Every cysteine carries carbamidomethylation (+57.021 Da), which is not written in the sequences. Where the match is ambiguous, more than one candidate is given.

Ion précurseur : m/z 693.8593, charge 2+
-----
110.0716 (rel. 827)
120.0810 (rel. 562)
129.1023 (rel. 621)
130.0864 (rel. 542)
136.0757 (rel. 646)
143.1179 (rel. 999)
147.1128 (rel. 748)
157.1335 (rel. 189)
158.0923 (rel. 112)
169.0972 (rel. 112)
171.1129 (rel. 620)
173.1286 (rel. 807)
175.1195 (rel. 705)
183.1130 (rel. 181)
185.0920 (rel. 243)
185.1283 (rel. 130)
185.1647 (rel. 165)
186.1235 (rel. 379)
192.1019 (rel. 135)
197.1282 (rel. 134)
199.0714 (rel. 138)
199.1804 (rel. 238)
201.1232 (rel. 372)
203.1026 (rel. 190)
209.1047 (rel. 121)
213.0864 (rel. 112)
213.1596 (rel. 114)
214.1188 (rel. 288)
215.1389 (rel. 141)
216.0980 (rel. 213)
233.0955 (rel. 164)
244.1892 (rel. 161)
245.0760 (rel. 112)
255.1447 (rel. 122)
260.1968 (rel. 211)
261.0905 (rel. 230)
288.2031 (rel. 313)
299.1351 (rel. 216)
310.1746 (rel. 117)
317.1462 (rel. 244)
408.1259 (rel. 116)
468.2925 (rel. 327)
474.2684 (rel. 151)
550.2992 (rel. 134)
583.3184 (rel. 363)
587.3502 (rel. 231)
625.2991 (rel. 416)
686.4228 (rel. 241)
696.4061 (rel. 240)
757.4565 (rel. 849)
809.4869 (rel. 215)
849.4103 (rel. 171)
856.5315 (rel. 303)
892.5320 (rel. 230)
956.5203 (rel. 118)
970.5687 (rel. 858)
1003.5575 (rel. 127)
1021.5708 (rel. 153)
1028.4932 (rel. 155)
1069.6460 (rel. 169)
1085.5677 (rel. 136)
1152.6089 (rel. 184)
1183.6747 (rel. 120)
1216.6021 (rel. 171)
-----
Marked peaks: 147.1128 = y1 +K; 260.1968 = y2 +L; 468.2925 = y4 +HA; 583.3184 = y5 +D; 696.4061 = y6 +I; 809.4869 = y7 +L; 956.5203 = y8 +M(+15.99); 1085.5677 = y9 +E; 1216.6021 = y10 +M; 171.1129 = b2 +AV; 129.1023 = y1-H2O; 130.0864 = y1-NH3; 1021.5708 = y9-CH4SO; 1152.6089 = y10-CH4SO; 143.1179 = a2; 408.1259 = internal MEM(+15.99); 110.0716 = immonium H
Best hit: AVMEM(+15.99)LIDHALK (high, 99%)
Elemental formula: C60H103N15O18S2 | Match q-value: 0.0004 | Precursor neutral mass: 1385.704 Da

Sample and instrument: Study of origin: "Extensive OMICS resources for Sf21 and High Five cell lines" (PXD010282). The study's record names Spodoptera frugiperda and Trichoplusia ni. Recorded for this sample: strain: Sf21; material: cells; extract: tryptic peptides, high pH reversed-phase prefractionated; method: MaxQuant Andromeda peak list, HCD FTMS. Protein cleavage by trypsin. Where isotope peaks gave a fragment's charge, it was converted to its singly charged m/z.